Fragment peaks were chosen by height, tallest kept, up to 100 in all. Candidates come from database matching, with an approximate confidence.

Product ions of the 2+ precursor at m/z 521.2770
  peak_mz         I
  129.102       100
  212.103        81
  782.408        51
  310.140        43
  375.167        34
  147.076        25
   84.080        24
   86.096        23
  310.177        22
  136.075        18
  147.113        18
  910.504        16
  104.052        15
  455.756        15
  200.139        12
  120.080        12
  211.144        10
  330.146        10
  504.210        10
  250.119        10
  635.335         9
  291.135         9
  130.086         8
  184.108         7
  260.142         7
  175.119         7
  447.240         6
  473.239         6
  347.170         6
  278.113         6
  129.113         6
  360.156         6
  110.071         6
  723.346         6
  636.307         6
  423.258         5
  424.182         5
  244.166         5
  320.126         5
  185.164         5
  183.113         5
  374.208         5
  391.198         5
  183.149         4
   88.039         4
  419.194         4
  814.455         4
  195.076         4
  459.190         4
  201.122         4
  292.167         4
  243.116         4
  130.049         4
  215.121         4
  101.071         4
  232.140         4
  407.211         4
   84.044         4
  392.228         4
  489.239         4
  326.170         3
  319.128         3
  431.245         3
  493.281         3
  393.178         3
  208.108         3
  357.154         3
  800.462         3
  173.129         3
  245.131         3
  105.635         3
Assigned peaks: 147.113 y1 +K; 310.177 y2 +Y; 423.258 y3 +L; 635.335 y5 +DP; 782.408 y6 +F; 910.504 y7 +K; 455.756 y7++; 260.142 b2 +MK; 407.211 b3 +F; 129.102 y1-H2O; 130.086 y1-NH3; 292.167 y2-H2O; 447.240 y7-NH3++; 243.116 b2-NH3; 326.170 internal-DPL; 360.156 internal-FDP; 374.208 internal-PLY; 391.198 internal-KFD; 473.239 internal-FDPL; 84.080 K-NH3 immonium; 86.096 L/I immonium; 88.039 D immonium; 104.052 M immonium; 120.080 F immonium; 136.075 Y immonium
Plausible peptides: {"MKFDPLYK": 0.99}
Monoisotopic mass: 1040.5365 Da; Precursor mass error: +2.8 ppm; Bond coverage: 6 of 7; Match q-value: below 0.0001; From protein: Cell division protein CDC48CY (CDC48CY, A0A125YX45); Location: 767-774; Order not fixed by the main ion series: D4-P5

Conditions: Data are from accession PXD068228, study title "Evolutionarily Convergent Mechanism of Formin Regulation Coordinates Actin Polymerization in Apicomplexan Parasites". Source organism: Toxoplasma gondii ME49. Recorded for this sample: strain: ME49; extract: in-gel tryptic digest. Proteins were cut into peptides with trypsin. These spectra were measured on Orbitrap Eclipse.